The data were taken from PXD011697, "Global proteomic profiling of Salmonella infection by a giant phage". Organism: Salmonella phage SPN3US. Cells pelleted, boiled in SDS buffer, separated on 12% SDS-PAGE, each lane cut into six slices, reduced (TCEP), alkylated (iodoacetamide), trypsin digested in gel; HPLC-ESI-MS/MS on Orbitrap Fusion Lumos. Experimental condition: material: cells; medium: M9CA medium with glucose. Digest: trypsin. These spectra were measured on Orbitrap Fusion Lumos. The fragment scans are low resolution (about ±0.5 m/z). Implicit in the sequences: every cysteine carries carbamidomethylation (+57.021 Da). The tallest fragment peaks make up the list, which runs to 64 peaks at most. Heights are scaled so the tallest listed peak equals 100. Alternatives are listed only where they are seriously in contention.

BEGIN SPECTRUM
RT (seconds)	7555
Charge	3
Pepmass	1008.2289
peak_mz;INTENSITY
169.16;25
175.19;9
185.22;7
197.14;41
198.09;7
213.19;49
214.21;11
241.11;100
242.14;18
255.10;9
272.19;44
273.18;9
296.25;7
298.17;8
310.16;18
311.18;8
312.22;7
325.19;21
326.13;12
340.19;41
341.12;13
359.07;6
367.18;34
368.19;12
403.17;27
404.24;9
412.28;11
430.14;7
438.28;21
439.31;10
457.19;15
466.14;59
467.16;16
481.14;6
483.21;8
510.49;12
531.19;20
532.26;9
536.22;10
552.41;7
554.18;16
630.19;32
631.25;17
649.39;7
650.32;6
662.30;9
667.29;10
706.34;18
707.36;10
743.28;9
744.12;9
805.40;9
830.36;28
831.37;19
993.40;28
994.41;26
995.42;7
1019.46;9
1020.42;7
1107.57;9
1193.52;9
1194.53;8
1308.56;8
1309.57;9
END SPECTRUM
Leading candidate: [Delta:H(2)C(2)]-TLVPVLGVPVQSAALSGVDSLYSIVQMPR
Confidence: 0.90
Other possibilities: none
Modified residues: an acetaldehyde adduct on the N-terminus; Calculated mass: 3021.6573 Da; Mass error: +2.5 ppm; Matched intensity: 51%; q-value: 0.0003; Precursor neutral mass: 3021.665 Da; Stretches of unproven order: T1-L2, P4-V5, P9-V18, S20-L21
Ions assigned:
* 175.19 = y1
* 213.19 = a2
* 241.11 = b2
* 255.10 = y2-NH3
* 272.19 = y2
* 325.19 = b6^2+
* 340.19 = b3
* 403.17 = y3
* 404.24 = y3 iso1
* 531.19 = y4
* 532.26 = y4 iso1
* 536.22 = b5
* 630.19 = y5
* 631.25 = y5 iso1
* 649.39 = b6
* 706.34 = b7
* 707.36 = b7 iso1
* 743.28 = y6
* 805.40 = b8
* 830.36 = y7
* 831.37 = y7 iso1
* 993.40 = y8
* 1193.52 = y10
* 1194.53 = y10 iso1
* 1308.56 = y11